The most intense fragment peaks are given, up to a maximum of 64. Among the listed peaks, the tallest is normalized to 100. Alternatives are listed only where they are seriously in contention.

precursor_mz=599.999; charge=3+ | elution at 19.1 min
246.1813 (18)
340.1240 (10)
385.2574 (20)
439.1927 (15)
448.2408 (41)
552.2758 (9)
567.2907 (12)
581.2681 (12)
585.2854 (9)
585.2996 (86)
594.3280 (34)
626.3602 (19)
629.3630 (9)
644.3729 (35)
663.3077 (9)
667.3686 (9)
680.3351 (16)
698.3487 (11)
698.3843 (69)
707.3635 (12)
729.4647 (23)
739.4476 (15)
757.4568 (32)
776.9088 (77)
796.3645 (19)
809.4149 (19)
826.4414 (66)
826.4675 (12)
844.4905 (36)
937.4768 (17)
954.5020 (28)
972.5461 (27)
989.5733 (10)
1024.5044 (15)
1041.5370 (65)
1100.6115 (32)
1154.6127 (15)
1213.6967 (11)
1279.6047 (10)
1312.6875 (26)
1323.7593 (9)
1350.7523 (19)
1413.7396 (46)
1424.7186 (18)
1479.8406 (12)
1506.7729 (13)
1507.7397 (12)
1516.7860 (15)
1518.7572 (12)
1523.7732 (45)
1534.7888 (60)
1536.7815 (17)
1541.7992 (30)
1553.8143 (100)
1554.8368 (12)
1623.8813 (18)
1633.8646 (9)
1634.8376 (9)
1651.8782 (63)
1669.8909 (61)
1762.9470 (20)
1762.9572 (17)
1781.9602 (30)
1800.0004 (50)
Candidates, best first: {"KKQTGTISQQLHSDVK": "99%"}
PTMs: none
Molecular formula: C76H132N24O26
Intensity explained: 72%
Protein's organism: Chryseobacterium nematophagum
Precursor neutral mass: 1796.975 Da
Assignments: 246.1813 [y2] | 340.1240 [int. HSD] | 385.2574 [b3] | 439.1927 [int. HSDV] | 448.2408 [y4] | 567.2907 [y5-H2O] | 585.2996 [y5] | 594.3280 [precursor-NH3+++] | 626.3602 [b6-H2O] | 644.3729 [b6] | 667.3686 [b12-NH3++] | 698.3843 [y6] | 729.4647 [a7] | 739.4476 [b7-H2O] | 757.4568 [b7] | 776.9088 [b14++] | 809.4149 [y7-NH3] | 826.4414 [y7] | 844.4905 [b8] | 937.4768 [y8-NH3] | 954.5020 [y8] | 972.5461 [b9] | 1024.5044 [y9-NH3] | 1041.5370 [y9] | 1100.6115 [b10] | 1154.6127 [y10] | 1213.6967 [b11] | 1312.6875 [y12] | 1350.7523 [b12] | 1413.7396 [y13] | 1523.7732 [y14-H2O] | 1534.7888 [b14-H2O] | 1541.7992 [y14] | 1623.8813 [a15] | 1633.8646 [b15-H2O] | 1634.8376 [b15-NH3] | 1651.8782 [b15] | 1669.8909 [y15]

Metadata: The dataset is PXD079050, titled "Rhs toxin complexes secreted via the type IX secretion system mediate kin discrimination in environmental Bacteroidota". The biological material was derived from Chryseobacterium nematophagum. Experimental condition: material: culture supernatant (secreted proteins); genotype: wild type; time: overnight culture; extract: TCA precipitation. The protein sample was treated with trypsin for digestion. Acquisition instrument: timsTOF HT.